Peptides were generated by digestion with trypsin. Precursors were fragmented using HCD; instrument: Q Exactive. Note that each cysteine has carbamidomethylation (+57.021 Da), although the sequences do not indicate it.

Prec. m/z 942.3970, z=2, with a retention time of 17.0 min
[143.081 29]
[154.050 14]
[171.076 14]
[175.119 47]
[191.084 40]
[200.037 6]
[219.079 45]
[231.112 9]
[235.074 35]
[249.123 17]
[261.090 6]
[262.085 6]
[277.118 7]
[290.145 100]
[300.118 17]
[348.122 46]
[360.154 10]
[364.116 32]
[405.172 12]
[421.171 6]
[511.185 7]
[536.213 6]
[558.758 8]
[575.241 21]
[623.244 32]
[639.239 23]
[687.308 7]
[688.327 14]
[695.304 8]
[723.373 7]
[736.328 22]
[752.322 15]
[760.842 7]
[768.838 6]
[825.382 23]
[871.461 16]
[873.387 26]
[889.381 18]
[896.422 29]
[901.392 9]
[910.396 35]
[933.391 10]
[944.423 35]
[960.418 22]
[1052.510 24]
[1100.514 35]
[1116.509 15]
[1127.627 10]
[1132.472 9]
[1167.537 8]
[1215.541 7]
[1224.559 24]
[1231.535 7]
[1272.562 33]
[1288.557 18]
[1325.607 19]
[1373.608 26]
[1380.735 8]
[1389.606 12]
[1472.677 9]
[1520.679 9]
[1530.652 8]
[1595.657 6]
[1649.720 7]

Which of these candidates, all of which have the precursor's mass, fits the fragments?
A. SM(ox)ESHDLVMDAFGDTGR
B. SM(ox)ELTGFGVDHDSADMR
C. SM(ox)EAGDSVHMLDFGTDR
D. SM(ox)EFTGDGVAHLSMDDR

Which one? D, SM(ox)EFTGDGVAHLSMDDR. Matched b and y fragment ions: 6 for A, 6 for B, 7 for C and 19 for D.

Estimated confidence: firm, 99%
Matched peaks: b2-CH4SO = 171.076 | y1 = 175.119 | SM-CO internal = 191.084 | SM internal = 219.079 | FT-H2O internal = 231.112 | b2 = 235.074 | FT internal = 249.123 | EF internal = 277.118 | y2 = 290.145 | b3-CH4SO = 300.118 | b3 = 364.116 | y3 = 405.172 | FTGD internal = 421.171 | b4 = 511.185 | y4 = 536.213 | y5 = 623.244 | y13^2 = 687.308 | y6 = 736.328 | y14-NH3^2 = 752.322 | y14^2 = 760.842 | y7 = 873.387 | p-CH4SO^2 = 910.396 | p-H2O^2 = 933.391 | y8 = 944.423 | y10 = 1100.514 | y11 = 1215.541 | y12 = 1272.562 | y13 = 1373.608 | y14 = 1520.679 | b15-CH4SO = 1530.652 | y15 = 1649.720